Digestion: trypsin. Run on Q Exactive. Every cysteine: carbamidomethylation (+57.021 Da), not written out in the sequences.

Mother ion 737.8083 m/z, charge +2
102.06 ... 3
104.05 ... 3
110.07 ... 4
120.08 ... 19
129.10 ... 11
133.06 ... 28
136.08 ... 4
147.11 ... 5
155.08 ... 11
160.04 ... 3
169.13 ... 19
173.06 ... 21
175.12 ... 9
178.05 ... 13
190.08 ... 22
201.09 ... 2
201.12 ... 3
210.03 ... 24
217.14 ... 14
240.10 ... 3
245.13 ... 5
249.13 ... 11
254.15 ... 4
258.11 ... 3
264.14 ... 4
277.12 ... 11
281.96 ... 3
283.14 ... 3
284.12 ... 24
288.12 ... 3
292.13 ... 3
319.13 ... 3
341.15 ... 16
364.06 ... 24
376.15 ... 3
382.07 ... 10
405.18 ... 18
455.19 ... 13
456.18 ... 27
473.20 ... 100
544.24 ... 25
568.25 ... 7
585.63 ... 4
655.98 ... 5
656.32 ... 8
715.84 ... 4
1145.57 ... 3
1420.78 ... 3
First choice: FEQYFSEAPGEGN
How sure: very high
Elemental formula: C66H87N15O24
Error: -1.9 ppm
Precursor neutral mass: 1473.602 Da
Fragment annotation:
- y1, 133.06
- y2, 190.08
- y3, 319.13
- y4, 376.15
- y5, 473.20
- y6, 544.24
- b2, 277.12
- b3, 405.18
- b4, 568.25
- y2-NH3, 173.06
- y5-H2O, 455.19
- y5-NH3, 456.18
- a2, 249.13
- internal-PG, 155.08
- internal-EA, 201.09
- internal-EQ-H2O, 240.10
- internal-EQ, 258.11
- internal-QY-CO, 264.14
- internal-PGE, 284.12
- internal-SEA, 288.12
- internal-QY, 292.13
- internal-PGEG, 341.15
- E immonium, 102.06
- F immonium, 120.08
- Y immonium, 136.08